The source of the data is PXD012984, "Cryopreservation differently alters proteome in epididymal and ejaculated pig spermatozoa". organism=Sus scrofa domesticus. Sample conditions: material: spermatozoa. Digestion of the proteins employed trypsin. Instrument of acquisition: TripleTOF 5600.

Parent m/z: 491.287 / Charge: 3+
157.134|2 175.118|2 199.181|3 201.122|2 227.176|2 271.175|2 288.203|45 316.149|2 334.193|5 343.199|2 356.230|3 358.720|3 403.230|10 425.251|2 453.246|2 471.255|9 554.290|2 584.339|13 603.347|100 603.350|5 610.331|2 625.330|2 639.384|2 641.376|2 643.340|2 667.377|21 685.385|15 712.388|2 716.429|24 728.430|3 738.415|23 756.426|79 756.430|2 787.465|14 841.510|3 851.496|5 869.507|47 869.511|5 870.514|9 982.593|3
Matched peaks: {"y_1 +R": 175.12, "y_2 +L": 288.20, "y_3 +D": 403.23, "y_5 +IS": 603.35, "y_6 +I": 716.43, "y_6 2+": 358.72, "y_7 +A": 787.47, "b_3 +KNI": 356.23, "b_4 +D": 471.26, "b_5 +L": 584.34, "b_6 +T": 685.39, "b_6 2+": 343.20, "b_7 +A": 756.43, "b_8 +I": 869.51, "b_9 +I": 982.59, "y_2-NH3": 271.18, "y_8-H2O": 870.51, "b_4-H2O": 453.25, "b_6-H2O": 667.38, "b_6-H2O 2+": 334.19, "b_7-H2O": 738.42, "b_8-H2O": 851.50, "a_7": 728.43, "a_8": 841.51, "II-CO internal": 199.18, "IS internal": 201.12, "II internal": 227.18, "ISD internal": 316.15}
Leading candidate: KNIDLTAIISDLR
Match confidence: 99%
PTMs: none
Formula: C64H114N18O21
Explained intensity: 85%
Bonds covered: 10 of 12
Observed mass: 1470.839 Da
Stretches of unproven order: K1-I3